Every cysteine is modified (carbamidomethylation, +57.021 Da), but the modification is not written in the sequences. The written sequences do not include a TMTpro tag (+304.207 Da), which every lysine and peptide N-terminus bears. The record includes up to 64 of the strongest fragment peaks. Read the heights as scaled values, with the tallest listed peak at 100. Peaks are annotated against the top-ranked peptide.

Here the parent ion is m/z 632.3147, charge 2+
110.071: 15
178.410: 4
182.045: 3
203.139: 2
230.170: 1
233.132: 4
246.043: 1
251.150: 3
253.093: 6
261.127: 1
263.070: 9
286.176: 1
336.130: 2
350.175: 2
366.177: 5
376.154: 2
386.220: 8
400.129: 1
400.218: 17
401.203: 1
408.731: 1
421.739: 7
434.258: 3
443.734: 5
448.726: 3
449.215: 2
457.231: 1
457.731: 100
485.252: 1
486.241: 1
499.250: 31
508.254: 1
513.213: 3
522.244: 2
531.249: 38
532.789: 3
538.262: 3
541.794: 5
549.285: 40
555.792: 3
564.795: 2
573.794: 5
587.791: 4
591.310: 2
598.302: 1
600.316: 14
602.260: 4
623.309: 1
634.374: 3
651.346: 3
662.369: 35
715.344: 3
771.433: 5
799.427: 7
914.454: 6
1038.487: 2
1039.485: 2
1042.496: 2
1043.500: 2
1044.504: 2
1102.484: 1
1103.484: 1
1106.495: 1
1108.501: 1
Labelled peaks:
  110.071 imm H
  203.139 y2
  233.132 int(M(ox)L-CO)
  251.150 int(LH)
  253.093 int(HD)
  261.127 int(M(ox)L)
  263.070 int(DM(ox))
  286.176 y3-CH4SO
  350.175 y3
  366.177 int(DLH)
  376.154 int(DM(ox)L)
  400.129 int(HDM(ox))
  400.218 b4++
  401.203 y4-CH4SO
  434.258 b1
  448.726 b5-H2O++
  457.731 b5++
  513.213 int(LHDM(ox))
  522.244 b6-H2O++
  531.249 b6++
  538.262 y5-CH4SO
  549.285 b2
  587.791 b7++
  600.316 precursor-CH4SO++
  602.260 y5
  623.309 precursor-H2O++
  634.374 a3
  651.346 y6-CH4SO
  662.369 b3
  715.344 y6
  771.433 a4
  799.427 b4
  914.454 b5
Sequence: EDLHDM(ox)LA - almost certain
Mods: oxidation on M6
Chemical formula: C47[13C]7H87N11[15N]2O19S
Matched intensity: 76%
Bond coverage: 7 of 7
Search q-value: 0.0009
Termini: one end was not made by the enzyme

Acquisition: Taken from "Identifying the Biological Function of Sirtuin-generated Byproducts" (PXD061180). Source species: Homo sapiens. Proteins were proteolysed with trypsin. Mass spectrometer: Orbitrap Fusion Lumos. Fragmentation method: HCD.